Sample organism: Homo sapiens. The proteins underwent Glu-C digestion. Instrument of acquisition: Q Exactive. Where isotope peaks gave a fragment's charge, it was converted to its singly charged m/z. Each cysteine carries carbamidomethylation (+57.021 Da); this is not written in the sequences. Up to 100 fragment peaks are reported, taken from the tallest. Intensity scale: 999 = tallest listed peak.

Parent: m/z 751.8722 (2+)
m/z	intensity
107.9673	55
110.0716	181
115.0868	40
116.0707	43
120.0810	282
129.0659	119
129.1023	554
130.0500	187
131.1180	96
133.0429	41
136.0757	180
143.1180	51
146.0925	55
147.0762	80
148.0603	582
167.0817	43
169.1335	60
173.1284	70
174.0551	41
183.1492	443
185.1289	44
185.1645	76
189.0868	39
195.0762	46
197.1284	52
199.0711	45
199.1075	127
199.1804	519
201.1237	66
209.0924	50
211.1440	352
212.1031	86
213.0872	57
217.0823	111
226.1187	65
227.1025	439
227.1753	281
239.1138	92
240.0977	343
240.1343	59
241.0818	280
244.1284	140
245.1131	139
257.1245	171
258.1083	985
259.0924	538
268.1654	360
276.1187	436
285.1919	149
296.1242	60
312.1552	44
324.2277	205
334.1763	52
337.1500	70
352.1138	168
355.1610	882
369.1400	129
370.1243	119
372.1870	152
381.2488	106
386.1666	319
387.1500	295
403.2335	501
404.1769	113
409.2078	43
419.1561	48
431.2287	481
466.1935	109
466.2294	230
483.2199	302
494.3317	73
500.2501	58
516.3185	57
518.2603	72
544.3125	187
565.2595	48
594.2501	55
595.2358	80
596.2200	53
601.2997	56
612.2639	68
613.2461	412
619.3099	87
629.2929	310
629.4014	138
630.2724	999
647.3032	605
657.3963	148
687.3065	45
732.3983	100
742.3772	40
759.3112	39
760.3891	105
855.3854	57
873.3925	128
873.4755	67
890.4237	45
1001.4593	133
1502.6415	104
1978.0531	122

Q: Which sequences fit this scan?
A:
1. LLPLGYSEPEQQE | very strong, 99%

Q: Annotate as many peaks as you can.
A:
- y1-H2O, 130.0500
- imm Y, 136.0757
- y1, 148.0603
- a2, 199.1804
- b2, 227.1753
- y2-H2O, 258.1083
- y2-NH3, 259.0924
- internal PLG, 268.1654
- y2, 276.1187
- b3, 324.2277
- internal LGY, 334.1763
- internal PEQ-H2O, 337.1500
- internal PEQ, 355.1610
- internal LPLG, 381.2488
- y3-H2O, 386.1666
- y3-NH3, 387.1500
- y3, 404.1769
- internal PLGY, 431.2287
- internal PEQQ, 483.2199
- b5, 494.3317
- internal PLGYS, 518.2603
- y5-H2O, 612.2639
- y5-NH3, 613.2461
- a6, 629.4014
- y5, 630.2724
- internal PLGYSE, 647.3032
- b6, 657.3963
- y6, 759.3112
- b8, 873.4755

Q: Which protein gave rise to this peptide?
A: BTB/POZ domain-containing protein KCTD12 (KCTD12, Q96CX2), residues 156 to 168.

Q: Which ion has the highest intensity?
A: At m/z 630.2724: y5, corresponding to the last 5 residues (PEQQE), charge 1+.